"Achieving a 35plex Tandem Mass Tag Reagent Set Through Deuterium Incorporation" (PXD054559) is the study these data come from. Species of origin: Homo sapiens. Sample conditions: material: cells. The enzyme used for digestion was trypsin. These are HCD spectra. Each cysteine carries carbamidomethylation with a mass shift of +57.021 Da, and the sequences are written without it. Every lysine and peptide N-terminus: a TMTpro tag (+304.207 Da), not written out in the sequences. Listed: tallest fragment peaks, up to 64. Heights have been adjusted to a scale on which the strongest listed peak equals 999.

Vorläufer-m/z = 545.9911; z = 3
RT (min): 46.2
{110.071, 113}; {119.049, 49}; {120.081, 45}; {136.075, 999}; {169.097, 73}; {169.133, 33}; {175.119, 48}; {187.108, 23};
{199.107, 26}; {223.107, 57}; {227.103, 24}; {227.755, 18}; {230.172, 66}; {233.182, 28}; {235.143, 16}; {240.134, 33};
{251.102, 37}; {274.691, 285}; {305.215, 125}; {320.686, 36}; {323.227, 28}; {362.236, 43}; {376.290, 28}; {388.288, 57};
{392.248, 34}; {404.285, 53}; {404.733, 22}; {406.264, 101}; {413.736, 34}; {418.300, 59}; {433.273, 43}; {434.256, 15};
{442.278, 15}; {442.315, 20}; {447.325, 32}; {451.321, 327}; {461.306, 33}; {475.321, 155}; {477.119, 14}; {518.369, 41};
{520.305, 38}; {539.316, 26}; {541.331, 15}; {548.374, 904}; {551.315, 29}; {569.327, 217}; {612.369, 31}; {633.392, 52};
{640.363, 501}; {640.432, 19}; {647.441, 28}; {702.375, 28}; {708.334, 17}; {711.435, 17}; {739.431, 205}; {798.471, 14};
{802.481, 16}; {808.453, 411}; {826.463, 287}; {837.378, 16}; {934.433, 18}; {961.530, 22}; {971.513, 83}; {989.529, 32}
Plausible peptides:
* TYAVSYVPK, probability 0.99
Chemical formula: C65[13C]14H124N12[15N]4O20 | Calculated monoisotopic mass: 1634.9529 Da | Error: -0.9 ppm | Explained intensity: 76% | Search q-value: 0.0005 | Precursor neutral mass: 1634.951 Da | Order not fixed by the main ion series: none
Fragment ions: 136.075 imm. Y, 169.097 VS-H2O internal, 187.108 VS internal, 223.107 SY-CO internal, 251.102 SY internal, 274.691 y2++, 305.215 cleaved tag, 406.264 b1, 451.321 y1, 541.331 a2, 548.374 y2, 551.315 b2-H2O, 569.327 b2, 612.369 a3, 640.363 b3, 647.441 y3, 711.435 a4, 739.431 b4, 798.471 a5, 808.453 b5-H2O, 826.463 b5, 961.530 a6, 971.513 b6-H2O, 989.529 b6